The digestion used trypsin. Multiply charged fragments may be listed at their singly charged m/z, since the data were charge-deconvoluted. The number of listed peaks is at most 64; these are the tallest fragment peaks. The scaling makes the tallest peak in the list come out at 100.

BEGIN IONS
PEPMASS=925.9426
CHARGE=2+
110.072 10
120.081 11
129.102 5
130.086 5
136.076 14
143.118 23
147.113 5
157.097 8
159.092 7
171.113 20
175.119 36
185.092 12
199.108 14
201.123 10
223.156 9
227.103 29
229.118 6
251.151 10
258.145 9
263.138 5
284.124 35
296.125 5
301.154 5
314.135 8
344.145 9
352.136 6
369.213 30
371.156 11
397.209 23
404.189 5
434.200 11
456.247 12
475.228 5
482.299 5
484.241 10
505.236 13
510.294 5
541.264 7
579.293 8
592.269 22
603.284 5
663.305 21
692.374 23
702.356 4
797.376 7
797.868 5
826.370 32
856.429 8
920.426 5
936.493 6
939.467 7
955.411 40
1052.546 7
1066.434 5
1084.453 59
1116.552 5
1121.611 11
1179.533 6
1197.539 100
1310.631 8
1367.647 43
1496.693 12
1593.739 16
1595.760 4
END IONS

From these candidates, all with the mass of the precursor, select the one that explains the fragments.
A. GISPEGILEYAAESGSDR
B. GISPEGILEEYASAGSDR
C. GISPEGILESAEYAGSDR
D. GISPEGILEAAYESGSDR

Chosen: B (GISPEGILEEYASAGSDR).

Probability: 99%
Fragment ions:
ion	m/z
y11	1197.539
y10	1084.453
y13	1367.647
y9	955.411
y1	175.119
PEG internal	284.124
y8	826.370
PE internal	227.103
a2	143.118
PEGI internal	397.209
y6	592.269
y7	663.305
b2	171.113
y15	1593.739
imm Y	136.076
PE-CO internal	199.108
y5	505.236
SP internal	185.092
y14	1496.693
a5	456.247
y4	434.200
SPEG internal	371.156
b5	484.241
IS internal	201.123
b3	258.145
y12	1310.631
SP-CO internal	157.097
SPE internal	314.135
y15++	797.376
b6	541.264
y11-H2O	1179.533
PEGIL internal	510.294
SPE-H2O internal	296.125